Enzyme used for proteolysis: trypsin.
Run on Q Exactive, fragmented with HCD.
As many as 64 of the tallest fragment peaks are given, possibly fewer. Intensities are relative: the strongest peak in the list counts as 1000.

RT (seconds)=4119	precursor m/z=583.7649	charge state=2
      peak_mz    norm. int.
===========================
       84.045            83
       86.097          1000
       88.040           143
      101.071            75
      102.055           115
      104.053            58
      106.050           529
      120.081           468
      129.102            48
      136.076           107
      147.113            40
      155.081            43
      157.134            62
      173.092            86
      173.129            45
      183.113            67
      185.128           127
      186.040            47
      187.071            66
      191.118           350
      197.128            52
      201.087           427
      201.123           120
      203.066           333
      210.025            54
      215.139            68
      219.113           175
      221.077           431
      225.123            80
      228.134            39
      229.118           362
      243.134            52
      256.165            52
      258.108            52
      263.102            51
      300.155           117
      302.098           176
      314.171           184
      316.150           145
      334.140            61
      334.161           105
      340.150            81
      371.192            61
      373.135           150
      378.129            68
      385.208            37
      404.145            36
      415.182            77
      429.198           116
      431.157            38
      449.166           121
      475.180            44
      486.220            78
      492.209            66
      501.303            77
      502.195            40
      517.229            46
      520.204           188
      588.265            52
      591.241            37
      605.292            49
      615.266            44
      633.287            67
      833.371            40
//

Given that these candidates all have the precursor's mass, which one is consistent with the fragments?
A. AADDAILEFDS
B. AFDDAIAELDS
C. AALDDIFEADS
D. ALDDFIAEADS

Chosen: B (AFDDAIAELDS). Matched ions (b and y): 4 for A, 9 for B, 5 for C and 5 for D.

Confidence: 0.99
Fragment matches:
84.045,immonium E-H2O
86.097,immonium L/I
88.040,y1-H2O
102.055,immonium E
106.050,y1
120.081,immonium F
157.134,internal AI-CO
173.092,internal AE-CO
185.128,internal AI
187.071,internal DA
191.118,a2
201.087,internal AE
201.123,internal LD-CO
203.066,y2-H2O
215.139,internal EL-CO
219.113,b2
221.077,y2
225.123,internal EL-H2O
229.118,internal LD
243.134,internal EL
256.165,internal AIA
263.102,internal FD
300.155,internal DAI
302.098,internal DDA
314.171,internal IAE
316.150,y3-H2O
334.140,b3
334.161,y3
371.192,internal DAIA
378.129,internal FDD
385.208,internal AIAE
415.182,internal DDAI
429.198,internal AELD
431.157,b4-H2O
449.166,b4
492.209,a5
502.195,b5-H2O
520.204,b5
605.292,a6
633.287,b6
833.371,b8